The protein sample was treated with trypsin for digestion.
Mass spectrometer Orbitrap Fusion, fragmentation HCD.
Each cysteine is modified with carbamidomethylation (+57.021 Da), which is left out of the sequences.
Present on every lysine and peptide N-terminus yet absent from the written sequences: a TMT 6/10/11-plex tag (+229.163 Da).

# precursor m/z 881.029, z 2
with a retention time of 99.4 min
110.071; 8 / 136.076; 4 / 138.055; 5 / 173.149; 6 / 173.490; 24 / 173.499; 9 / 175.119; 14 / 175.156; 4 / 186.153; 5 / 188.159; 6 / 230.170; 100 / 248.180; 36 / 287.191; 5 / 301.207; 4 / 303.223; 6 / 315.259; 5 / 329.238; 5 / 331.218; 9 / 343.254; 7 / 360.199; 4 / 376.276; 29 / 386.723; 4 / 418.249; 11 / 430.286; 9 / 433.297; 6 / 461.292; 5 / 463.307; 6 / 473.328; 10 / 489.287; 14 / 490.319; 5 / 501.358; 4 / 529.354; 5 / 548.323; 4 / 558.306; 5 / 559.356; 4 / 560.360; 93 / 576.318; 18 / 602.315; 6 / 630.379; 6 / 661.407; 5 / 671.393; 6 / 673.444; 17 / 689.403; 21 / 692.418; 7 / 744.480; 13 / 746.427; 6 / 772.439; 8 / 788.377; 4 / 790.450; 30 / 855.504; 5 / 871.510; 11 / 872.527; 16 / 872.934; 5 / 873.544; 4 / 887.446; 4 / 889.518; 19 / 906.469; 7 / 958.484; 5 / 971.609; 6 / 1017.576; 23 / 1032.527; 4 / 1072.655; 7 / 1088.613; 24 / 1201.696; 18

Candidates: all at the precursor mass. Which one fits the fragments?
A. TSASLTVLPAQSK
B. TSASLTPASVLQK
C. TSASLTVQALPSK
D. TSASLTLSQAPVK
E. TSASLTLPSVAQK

C

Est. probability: 99%
Peaks accounted for: whole tag = 230.170 | a1 = 303.223 | b1 = 331.218 | y1 = 376.276 | b2 = 418.249 | a3 = 461.292 | y2 = 463.307 | b3 = 489.287 | a4 = 548.323 | b4-H2O = 558.306 | y3 = 560.360 | b4 = 576.318 | a5 = 661.407 | b5-H2O = 671.393 | y4 = 673.444 | b5 = 689.403 | y5 = 744.480 | b6-H2O = 772.439 | b6 = 790.450 | b7-H2O = 871.510 | b7 = 889.518 | y7 = 971.609 | b8 = 1017.576 | y8 = 1072.655 | b9 = 1088.613 | b10 = 1201.696